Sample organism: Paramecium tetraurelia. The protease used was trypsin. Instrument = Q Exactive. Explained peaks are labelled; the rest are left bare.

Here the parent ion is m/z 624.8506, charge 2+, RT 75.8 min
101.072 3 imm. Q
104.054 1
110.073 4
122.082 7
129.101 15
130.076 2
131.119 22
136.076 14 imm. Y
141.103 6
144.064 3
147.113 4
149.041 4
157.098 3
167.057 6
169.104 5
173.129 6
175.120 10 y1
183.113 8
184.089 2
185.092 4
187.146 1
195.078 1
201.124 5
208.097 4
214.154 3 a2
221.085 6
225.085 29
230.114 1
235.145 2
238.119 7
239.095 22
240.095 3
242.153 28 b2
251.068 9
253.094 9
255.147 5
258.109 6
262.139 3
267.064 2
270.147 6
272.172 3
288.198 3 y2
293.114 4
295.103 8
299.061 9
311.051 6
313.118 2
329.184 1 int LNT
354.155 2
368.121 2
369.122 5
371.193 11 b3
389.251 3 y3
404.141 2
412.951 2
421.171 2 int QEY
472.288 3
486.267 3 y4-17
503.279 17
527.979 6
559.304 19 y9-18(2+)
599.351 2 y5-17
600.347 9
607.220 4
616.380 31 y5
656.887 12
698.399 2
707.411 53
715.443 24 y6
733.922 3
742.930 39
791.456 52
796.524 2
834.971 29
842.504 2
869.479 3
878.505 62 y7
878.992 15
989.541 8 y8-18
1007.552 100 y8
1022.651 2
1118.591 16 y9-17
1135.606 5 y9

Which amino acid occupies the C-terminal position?
Arginine (R).

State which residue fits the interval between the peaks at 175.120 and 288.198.
Peak-to-peak difference 113.078; matches leucine or isoleucine (L/I), residue mass 113.084.

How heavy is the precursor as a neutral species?
1247.687 Da, which is the difference m/z − 1.00728 multiplied by 2.

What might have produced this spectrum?
IQEYVLNTIR, probability 0.99

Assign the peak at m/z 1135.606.
m/z 1135.606: y9, the last 9 residues (QEYVLNTIR), charge 1+.

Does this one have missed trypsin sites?
Missed sites: 0.